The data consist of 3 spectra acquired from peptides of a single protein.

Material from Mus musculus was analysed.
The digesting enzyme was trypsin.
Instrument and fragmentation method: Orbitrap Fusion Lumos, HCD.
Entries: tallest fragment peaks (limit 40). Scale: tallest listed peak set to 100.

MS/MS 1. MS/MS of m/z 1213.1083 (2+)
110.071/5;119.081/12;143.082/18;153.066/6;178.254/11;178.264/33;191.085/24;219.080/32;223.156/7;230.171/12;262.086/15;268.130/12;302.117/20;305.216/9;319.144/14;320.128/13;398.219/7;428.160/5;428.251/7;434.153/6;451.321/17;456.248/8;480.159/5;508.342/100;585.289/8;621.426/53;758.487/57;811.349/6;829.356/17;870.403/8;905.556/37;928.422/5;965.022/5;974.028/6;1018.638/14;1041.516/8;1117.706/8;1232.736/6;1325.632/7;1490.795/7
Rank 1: SMTC[Carbamidomethyl]PSTGLEEDVLFHIGK[TMTpro], almost certain, 99%
Labelled peaks: y(1) at 451.32, y(2) at 508.34, y(3) at 621.43, y(4) at 758.49, y(5) at 905.56, y(6) at 1018.64, y(7) at 1117.71, y(8) at 1232.74, b(2) at 219.08, b(3) at 320.13, b(4) at 480.16, y(15)-NH3 2+ at 965.02, b(3)-H2O at 302.12, a(2) at 191.09, internal TC[Carbamidomethyl] at 262.09, internal LFH at 398.22, internal PSTGL at 456.25, internal PSTGLE at 585.29, H immonium at 110.07, cleaved tag at 305.22

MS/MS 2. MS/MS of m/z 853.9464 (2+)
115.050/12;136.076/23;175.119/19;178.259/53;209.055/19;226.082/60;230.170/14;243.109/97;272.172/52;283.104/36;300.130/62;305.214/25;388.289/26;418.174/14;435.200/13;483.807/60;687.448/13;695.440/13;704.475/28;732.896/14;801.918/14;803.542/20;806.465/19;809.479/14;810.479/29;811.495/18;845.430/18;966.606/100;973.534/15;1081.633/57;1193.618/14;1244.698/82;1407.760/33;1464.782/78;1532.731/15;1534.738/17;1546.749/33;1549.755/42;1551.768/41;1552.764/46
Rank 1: NQGYYDYVK[TMTpro]PR, almost certain, 99%
Labelled peaks: y(1) at 175.12, y(2) at 272.17, y(3) at 704.48, y(4) at 803.54, y(5) at 966.61, y(5) 2+ at 483.81, y(6) at 1081.63, y(7) at 1244.70, y(8) at 1407.76, y(9) at 1464.78, y(9) 2+ at 732.90, b(2) at 243.11, b(3) at 300.13, y(3)-NH3 at 687.45, b(2)-NH3 at 226.08, b(3)-NH3 at 283.10, precursor-NH3 2+ at 845.43, internal YVK[TMTpro] at 695.44, Y immonium at 136.08, cleaved tag at 305.21

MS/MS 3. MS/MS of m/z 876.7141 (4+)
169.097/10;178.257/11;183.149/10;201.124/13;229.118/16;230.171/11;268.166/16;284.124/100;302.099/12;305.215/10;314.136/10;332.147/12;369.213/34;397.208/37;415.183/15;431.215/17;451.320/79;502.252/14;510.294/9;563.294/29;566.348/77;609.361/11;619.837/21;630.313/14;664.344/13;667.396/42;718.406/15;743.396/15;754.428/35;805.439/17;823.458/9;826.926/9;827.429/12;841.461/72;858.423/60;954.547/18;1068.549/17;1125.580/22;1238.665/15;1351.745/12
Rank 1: GHHVAQLDPLGILDADLDSSVPADIISSTDK[TMTpro], almost certain, 99%
Labelled peaks: y(1) at 451.32, y(2) at 566.35, y(3) at 667.40, y(4) at 754.43, y(5) at 841.46, y(6) at 954.55, b(3) at 332.15, b(4) at 431.22, b(5) at 502.25, b(6) at 630.31, b(7) at 743.40, b(8) at 858.42, b(11) at 1125.58, b(11) 2+ at 563.29, b(12) at 1238.67, b(12) 2+ at 619.84, b(13) at 1351.75, b(16) 2+ at 826.93, b(3)-H2O at 314.14, internal PA at 169.10, internal IS at 201.12, internal LD at 229.12, internal PLG at 268.17, internal PAD at 284.12, internal DAD at 302.10, internal PADI at 397.21, internal LDAD at 415.18, internal PADII at 510.29, internal PLGILD at 609.36, cleaved tag at 305.22, b(16) 2+ 13C at 827.43

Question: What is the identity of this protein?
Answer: 2-oxoglutarate dehydrogenase complex component E1 (Ogdh, Q60597).

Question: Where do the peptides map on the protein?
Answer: GHHVAQLDPLGILDADLDSSVPADIISSTDK (141-171), SMTCPSTGLEEDVLFHIGK (601-619), NQGYYDYVKPR (962-972).

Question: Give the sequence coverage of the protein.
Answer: They account for 61 of the protein's 1023 residues (6%).